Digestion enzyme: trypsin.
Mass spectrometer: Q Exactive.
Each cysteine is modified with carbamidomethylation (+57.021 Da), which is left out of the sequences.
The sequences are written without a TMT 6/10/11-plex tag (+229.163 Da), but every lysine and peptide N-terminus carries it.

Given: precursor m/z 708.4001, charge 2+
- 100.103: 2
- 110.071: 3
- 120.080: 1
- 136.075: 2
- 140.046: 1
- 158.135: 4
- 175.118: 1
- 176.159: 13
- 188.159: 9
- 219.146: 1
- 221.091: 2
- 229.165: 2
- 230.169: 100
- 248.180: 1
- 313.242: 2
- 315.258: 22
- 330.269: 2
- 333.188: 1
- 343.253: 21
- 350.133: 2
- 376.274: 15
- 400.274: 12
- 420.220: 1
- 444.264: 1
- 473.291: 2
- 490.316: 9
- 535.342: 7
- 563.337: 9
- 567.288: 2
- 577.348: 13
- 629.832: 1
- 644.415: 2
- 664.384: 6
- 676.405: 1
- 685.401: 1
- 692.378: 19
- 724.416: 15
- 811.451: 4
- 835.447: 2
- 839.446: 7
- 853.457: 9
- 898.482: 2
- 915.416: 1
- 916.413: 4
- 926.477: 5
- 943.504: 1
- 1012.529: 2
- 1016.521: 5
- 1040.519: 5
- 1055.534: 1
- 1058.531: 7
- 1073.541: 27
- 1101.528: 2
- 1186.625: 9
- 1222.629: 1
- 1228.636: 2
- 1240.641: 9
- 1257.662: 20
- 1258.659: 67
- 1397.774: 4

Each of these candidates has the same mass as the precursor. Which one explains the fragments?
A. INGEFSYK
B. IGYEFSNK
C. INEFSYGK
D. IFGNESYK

Pick B, IGYEFSNK. The b and y ions that match come to 4 for A, 14 for B, 4 for C and 6 for D.

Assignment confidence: almost certain, 99%
Fragment assignments: cleaved tag 230.17; y7 1073.54; a1 315.26; b1 343.25; b4 692.38; y4 724.42; y1 376.27; y3 577.35; b2 400.27; y2 490.32; b3 563.34; y5 853.46; b5 839.45; a3 535.34; a4 664.38; y6 1016.52; b6 926.48; b7 1040.52; a5 811.45; y2-NH3 473.29; imm. Y 136.08; int(GY) 221.09; y5-H2O 835.45; a6 898.48; int(GYE) 350.13; a7 1012.53; imm. F 120.08; y7-H2O 1055.53